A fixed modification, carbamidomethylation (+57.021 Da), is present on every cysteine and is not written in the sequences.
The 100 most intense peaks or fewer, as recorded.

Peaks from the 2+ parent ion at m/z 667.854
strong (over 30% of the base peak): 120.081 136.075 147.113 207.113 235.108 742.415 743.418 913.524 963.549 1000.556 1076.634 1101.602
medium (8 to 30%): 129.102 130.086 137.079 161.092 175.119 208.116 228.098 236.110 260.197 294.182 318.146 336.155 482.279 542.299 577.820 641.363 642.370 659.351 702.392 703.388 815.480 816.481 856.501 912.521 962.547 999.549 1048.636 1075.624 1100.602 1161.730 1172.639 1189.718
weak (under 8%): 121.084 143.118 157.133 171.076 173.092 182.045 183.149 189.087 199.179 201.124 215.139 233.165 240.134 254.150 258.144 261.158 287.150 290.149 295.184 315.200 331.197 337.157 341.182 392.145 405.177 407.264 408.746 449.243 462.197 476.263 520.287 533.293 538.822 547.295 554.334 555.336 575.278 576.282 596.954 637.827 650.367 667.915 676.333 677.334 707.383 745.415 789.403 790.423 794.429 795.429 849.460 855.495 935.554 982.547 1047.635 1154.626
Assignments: 120.081 = F immonium, 121.084 = F immonium M+1, 129.102 = y1-H2O, 130.086 = y1-NH3, 136.075 = Y immonium, 137.079 = Y immonium M+1, 147.113 = y1, 161.092 = int. TS-CO, 171.076 = int. TS-H2O, 173.092 = int. AT, 189.087 = int. TS, 207.113 = a2, 208.116 = a2 M+1, 215.139 = int. IT, 233.165 = int. FL-CO, 235.108 = b2, 236.110 = b2 M+1, 240.134 = int. SGI-H2O, 258.144 = int. SGI, 261.158 = int. FL, 294.182 = y2, 295.184 = y2 M+1, 318.146 = b3-H2O, 336.155 = b3, 337.157 = b3 M+1, 405.177 = b4-H2O, 407.264 = y3, 462.197 = b5-H2O, 542.299 = y10-NH3++, 554.334 = y4, 575.278 = b6-H2O, 641.363 = y5, 659.351 = prec-NH3++, 676.333 = b7-H2O, 677.334 = b7-H2O M+1, 742.415 = y6, 855.495 = y7, 912.521 = y8, 999.549 = y9, 1100.602 = y10, 1154.626 = y11-NH3
Potential peptides:
1. YATSGITSFLFK (very high)
Calculated monoisotopic mass: 1333.6918 Da; Share of listed intensity explained: 50%; Cleavages seen: 10 of 11; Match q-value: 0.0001; Observed mass: 1333.693 Da

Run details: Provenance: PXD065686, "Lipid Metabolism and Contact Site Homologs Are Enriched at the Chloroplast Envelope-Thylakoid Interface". Species of origin: Lathyrus oleraceus. Experimental condition: material: chloroplast membrane fraction; extract: sucrose gradient membrane fraction, in-gel tryptic digest. Digest: trypsin. Acquisition was done on Orbitrap Eclipse.